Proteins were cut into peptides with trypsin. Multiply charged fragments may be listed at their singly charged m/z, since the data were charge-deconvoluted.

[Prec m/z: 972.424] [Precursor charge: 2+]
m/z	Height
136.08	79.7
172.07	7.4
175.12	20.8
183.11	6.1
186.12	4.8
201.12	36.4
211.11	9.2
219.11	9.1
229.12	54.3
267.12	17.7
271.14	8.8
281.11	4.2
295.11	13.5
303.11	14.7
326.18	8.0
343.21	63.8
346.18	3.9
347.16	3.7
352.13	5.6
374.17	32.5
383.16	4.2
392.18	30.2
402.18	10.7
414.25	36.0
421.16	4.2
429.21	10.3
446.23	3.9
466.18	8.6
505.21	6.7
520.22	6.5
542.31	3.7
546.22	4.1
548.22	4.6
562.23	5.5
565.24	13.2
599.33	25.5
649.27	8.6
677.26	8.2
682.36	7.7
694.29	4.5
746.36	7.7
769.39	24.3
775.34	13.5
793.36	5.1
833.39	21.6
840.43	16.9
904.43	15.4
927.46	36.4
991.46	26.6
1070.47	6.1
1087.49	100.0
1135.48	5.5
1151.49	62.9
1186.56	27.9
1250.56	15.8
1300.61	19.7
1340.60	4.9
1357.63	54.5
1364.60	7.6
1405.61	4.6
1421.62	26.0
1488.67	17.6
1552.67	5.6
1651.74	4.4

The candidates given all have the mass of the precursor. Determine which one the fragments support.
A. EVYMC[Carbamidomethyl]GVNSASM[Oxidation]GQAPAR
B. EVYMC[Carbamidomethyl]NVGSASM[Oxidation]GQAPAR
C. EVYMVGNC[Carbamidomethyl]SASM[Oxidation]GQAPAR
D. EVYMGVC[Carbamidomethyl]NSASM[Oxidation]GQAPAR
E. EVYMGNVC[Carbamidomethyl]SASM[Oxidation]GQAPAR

E fits best.

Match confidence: high
Assignments:
- y1, 175.12
- y3, 343.21
- y4, 414.25
- y5, 542.31
- y6, 599.33
- y7, 746.36
- y8, 833.39
- y9, 904.43
- y10, 991.46
- y11, 1151.49
- y12, 1250.56
- y13, 1364.60
- y14, 1421.62
- y15, 1552.67
- b2, 229.12
- b3, 392.18
- b6, 694.29
- b7, 793.36
- y3-17, 326.18
- y7-64, 682.36
- y8-64, 769.39
- y9-64, 840.43
- y10-64, 927.46
- y11-64, 1087.49
- y12-64, 1186.56
- y13-64, 1300.61
- y14-64, 1357.63
- y15-64, 1488.67
- b2-18, 211.11
- b3-18, 374.17
- b4-18, 505.21
- b5-18, 562.23
- b6-17, 677.26
- b7-18, 775.34
- a2, 201.12
- int GN, 172.07
- int YM-28, 267.12
- int GNV, 271.14
- int YM, 295.11
- int MGN, 303.11
- int YMG, 352.13
- int MGNV, 402.18
- int YMGN, 466.18
- immonium Y, 136.08